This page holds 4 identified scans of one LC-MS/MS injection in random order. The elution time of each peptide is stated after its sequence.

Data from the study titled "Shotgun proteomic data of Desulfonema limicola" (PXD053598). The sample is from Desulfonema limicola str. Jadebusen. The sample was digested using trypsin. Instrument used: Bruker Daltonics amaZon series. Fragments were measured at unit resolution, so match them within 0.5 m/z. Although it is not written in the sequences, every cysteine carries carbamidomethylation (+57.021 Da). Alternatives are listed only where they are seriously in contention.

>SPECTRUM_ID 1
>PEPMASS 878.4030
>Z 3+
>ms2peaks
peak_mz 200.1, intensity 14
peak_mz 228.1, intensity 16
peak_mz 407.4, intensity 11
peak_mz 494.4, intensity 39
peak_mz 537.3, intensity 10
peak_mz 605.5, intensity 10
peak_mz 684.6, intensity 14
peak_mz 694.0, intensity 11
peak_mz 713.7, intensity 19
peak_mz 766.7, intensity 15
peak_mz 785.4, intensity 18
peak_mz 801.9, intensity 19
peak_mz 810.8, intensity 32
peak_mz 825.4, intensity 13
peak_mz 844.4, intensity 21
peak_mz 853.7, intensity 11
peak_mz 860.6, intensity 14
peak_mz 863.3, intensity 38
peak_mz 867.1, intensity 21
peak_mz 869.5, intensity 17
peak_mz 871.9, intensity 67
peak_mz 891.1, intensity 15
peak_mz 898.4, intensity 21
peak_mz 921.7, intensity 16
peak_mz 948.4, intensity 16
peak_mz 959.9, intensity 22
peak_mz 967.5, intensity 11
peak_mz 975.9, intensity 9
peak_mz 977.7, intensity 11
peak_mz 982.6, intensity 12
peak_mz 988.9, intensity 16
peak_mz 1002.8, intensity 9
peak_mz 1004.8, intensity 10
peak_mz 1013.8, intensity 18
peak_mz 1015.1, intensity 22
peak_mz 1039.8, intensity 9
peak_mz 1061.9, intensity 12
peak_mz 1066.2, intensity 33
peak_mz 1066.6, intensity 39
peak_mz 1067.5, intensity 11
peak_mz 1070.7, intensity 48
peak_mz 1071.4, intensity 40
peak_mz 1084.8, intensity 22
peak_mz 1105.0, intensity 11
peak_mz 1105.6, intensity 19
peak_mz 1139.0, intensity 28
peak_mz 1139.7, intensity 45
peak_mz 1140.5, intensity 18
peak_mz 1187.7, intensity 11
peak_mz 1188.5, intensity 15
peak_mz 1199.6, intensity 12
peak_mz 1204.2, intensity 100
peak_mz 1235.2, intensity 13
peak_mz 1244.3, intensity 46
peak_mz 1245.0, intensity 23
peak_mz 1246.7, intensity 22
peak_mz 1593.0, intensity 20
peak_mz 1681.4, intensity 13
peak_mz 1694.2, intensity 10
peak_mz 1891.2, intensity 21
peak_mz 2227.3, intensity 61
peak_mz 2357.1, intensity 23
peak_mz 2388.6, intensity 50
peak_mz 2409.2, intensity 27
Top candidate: NIEFTPHPESFSYACDMISFIK
Match confidence: 0.99
Identified fragments:
2227.3 b19
1070.7 b18^2
1244.3 b21^2
494.4 y4
810.8 b14^2
1139.0 y19^2
1015.1 y17^2
1084.8 y9
1013.8 y8
228.1 b2
948.4 b16^2
891.1 b15^2
766.7 b13-H2O^2
684.6 b6-H2O
1235.2 b21-H2O^2
1061.9 b18-H2O^2
407.4 y3
853.7 y7
1187.7 b20^2
694.0 b12^2
605.5 b5
Recorded at 159.5 min

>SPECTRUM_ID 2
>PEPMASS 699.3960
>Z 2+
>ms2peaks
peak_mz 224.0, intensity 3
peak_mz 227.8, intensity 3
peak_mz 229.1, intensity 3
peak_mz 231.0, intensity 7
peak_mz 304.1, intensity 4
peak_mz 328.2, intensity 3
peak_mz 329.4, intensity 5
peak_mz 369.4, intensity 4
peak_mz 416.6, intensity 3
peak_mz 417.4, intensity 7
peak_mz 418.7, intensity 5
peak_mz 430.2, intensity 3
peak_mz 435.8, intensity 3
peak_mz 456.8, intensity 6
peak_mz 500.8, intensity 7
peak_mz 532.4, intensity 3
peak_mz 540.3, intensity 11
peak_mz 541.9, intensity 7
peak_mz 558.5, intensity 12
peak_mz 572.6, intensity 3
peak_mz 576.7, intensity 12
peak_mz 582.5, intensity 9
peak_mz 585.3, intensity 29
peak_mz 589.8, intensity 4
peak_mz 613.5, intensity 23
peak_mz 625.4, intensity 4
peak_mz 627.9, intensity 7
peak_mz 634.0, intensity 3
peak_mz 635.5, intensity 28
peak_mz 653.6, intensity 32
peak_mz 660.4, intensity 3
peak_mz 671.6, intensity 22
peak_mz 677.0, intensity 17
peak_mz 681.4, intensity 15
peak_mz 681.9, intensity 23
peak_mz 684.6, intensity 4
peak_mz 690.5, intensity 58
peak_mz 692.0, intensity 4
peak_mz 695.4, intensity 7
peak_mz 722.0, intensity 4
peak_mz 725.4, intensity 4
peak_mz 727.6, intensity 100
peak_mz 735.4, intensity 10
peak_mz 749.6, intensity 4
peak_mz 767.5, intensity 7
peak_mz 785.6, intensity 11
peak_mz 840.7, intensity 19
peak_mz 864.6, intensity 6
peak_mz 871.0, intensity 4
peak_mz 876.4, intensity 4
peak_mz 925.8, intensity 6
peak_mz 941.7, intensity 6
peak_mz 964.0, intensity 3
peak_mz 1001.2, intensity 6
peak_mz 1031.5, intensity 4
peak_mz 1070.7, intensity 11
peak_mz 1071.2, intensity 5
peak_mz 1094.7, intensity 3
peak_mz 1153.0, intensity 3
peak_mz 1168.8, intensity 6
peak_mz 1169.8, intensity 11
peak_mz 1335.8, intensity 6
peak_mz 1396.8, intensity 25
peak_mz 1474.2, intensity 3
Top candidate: EVVETINPVLER
Match confidence: 0.99
Identified fragments:
727.6 y6
690.5 precursor-H2O^2
653.6 b6-H2O
585.3 y10^2
613.5 y5
671.6 b6
840.7 y7
558.5 b5
576.7 y10-H2O^2
1070.7 y9
1169.8 y10
540.3 b5-H2O
785.6 b7
417.4 y3
767.5 b7-H2O
864.6 b8-H2O
941.7 y8
1094.7 b10
Recorded at 91.8 min

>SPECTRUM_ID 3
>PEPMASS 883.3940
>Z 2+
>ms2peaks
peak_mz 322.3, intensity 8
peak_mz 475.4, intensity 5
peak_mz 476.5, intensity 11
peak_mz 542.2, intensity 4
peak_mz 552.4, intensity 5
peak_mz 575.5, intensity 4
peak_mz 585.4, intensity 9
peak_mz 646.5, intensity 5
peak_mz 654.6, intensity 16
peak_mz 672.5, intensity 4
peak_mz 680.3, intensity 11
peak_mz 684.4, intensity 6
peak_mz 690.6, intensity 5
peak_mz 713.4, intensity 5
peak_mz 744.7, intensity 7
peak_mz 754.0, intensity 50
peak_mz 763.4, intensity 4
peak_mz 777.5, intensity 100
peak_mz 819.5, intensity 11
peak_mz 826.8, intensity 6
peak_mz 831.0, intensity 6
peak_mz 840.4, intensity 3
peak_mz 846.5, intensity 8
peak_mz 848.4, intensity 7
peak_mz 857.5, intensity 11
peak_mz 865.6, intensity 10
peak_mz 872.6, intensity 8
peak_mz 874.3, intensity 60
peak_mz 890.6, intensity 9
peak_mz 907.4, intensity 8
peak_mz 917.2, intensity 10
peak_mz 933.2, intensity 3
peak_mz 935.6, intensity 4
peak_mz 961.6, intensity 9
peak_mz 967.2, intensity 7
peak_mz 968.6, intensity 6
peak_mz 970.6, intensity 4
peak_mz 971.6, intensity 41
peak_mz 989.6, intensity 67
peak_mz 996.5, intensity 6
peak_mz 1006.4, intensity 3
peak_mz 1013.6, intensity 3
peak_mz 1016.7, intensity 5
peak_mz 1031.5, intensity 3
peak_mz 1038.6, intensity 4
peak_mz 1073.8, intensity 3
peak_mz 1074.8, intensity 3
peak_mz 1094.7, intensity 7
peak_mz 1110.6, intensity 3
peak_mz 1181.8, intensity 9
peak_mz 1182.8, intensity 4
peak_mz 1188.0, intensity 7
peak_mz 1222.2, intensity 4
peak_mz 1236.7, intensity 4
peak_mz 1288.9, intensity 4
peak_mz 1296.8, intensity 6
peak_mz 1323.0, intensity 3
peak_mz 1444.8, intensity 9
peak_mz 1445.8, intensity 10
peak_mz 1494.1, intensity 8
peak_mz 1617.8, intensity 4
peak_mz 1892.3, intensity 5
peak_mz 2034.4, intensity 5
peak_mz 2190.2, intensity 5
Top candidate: AGMPIDSGFLPGADDFR
Match confidence: 0.99
Identified fragments:
777.5 y7
989.6 b10
874.3 precursor-H2O^2
754.0 y14^2
971.6 b10-H2O
654.6 b7-H2O
819.5 y15^2
680.3 y6
1445.8 b15 iso1
1444.8 b15
1181.8 y11
890.6 y8
585.4 b6
961.6 a10
322.3 y2
872.6 y8-H2O
1094.7 y10
1296.8 y12
552.4 y4
1182.8 y11 iso1
672.5 b7
Recorded at 139.9 min

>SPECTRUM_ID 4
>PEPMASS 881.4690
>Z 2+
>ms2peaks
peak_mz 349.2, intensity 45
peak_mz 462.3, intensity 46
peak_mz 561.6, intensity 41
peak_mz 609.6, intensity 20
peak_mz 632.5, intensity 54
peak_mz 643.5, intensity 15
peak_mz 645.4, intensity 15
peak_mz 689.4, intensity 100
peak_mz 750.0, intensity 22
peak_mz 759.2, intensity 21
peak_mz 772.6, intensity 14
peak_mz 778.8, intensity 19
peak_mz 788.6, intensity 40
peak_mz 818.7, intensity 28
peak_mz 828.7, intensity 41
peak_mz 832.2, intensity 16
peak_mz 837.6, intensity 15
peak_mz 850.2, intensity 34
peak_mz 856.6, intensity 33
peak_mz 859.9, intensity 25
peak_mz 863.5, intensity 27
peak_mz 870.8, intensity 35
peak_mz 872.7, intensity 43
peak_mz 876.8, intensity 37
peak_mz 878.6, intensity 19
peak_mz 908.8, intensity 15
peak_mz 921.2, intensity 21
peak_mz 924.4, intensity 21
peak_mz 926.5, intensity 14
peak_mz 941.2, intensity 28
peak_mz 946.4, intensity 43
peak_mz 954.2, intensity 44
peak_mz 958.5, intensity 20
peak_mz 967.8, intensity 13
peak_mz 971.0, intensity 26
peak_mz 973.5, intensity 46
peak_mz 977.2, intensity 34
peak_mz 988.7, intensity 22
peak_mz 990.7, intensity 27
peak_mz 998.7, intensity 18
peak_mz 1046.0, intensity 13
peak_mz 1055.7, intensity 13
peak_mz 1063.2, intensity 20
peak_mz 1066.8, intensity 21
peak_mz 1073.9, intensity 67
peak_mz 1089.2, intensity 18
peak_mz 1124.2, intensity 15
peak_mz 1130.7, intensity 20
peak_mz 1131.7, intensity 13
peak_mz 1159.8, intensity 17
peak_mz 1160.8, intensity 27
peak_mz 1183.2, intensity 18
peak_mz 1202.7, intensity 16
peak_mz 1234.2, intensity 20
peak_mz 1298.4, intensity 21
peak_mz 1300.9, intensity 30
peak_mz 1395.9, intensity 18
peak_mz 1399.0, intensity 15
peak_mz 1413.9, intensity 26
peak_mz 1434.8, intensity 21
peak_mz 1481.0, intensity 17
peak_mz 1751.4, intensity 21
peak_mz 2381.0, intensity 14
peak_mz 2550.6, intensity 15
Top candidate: VDLISVFEAVGAVLSDK
Match confidence: 0.99
Identified fragments:
689.4 y7
1073.9 b10
632.5 y6
462.3 y4
349.2 y3
872.7 precursor-H2O^2
561.6 y5
788.6 y8
1300.9 b13
1413.9 b14
988.7 y10
1434.8 y14
1130.7 b11
609.6 b6-H2O
1395.9 b14-H2O
832.2 y16^2
1055.7 b10-H2O
1131.7 b11 iso1
Recorded at 235.5 min